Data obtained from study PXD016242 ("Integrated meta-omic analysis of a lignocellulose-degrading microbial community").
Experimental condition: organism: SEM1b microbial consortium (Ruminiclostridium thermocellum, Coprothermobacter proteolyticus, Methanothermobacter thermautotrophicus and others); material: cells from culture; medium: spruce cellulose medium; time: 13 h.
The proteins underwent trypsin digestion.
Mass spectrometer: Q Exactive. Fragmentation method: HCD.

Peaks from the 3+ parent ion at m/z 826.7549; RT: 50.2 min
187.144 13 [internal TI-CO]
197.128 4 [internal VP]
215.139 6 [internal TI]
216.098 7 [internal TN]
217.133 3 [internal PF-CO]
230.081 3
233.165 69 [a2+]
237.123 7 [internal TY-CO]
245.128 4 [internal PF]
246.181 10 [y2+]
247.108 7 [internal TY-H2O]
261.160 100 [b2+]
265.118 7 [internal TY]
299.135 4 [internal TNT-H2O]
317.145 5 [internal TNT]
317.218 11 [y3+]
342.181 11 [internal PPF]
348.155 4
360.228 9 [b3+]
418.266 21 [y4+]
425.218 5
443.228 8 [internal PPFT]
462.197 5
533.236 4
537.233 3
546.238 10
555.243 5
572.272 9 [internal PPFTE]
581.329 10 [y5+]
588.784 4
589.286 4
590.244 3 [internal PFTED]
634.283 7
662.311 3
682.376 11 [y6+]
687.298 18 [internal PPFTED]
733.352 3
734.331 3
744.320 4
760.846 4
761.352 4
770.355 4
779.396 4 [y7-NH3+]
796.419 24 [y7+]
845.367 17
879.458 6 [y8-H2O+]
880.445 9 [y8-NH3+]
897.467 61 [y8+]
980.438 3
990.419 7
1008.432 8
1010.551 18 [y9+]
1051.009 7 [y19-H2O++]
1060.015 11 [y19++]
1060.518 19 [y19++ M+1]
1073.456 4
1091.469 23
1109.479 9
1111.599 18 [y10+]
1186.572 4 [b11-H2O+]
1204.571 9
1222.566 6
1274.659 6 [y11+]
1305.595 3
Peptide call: LFVPPFTEDGTYTITNTYTAVK (prob. 99%)
Elemental formula: C116H172N24O36
Monoisotopic mass: 2477.2366 Da
Bonds covered: 12 of 21
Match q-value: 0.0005
Protein's organism: Methanothermobacter thermautotrophicus
Neutral mass: 2477.243 Da